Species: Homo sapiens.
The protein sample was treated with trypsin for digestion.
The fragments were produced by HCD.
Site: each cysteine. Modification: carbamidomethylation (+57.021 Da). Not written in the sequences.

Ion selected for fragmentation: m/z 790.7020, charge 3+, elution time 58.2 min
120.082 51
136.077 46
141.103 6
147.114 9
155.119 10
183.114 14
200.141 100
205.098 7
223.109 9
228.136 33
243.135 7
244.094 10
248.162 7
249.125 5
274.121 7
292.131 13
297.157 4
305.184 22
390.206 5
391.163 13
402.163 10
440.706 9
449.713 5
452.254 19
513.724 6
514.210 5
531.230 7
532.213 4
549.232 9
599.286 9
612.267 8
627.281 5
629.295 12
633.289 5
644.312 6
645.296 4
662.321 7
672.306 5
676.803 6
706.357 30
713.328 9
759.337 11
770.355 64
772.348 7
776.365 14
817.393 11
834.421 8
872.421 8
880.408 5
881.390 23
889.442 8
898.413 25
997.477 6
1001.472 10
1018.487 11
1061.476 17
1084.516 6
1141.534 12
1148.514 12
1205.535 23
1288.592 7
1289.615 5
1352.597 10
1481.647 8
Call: NISANEFLEFGSYQGNM[+15.9949]FGTK, probability 99%
Source protein: 55 kDa erythrocyte membrane protein (MPP1, Q00013) | Protein positions: 342-362 | Organism: Homo sapiens | Measured neutral mass: 2369.084 Da | Stretches of unproven order: N1-I2, S3-E6
Peak identities: y_1 147.114, y_2 248.162, y_3 305.184, y_4 452.254, y_5 599.286, y_6 713.328, y_7 770.355, y_8 898.413, y_8²⁺ 449.713, y_9 1061.476, y_10 1148.514, y_11 1205.535, y_12 1352.597, y_12²⁺ 676.803, y_13 1481.647, b_2 228.136, b_6 629.295, b_7 776.365, b_8 889.442, b_9 1018.487, y_7-CH4SO 706.357, y_8-CH4SO 834.421, y_8-H2O 880.408, y_8-NH3 881.390, y_8-H2O²⁺ 440.706, y_9-CH4SO 997.477, y_10-CH4SO 1084.516, y_11-CH4SO 1141.534, b_3-H2O 297.157, b_6-NH3 612.267, b_7-NH3 759.337, b_8-NH3 872.421, b_9-NH3 1001.472, a_2 200.141, int(FG) 205.098, int(LE) 243.135, int(NE) 244.094, int(YQ) 292.131, int(EFL) 390.206, int(NEF) 391.163, int(SANE) 402.163, Imm-F 120.082, Imm-Y 136.077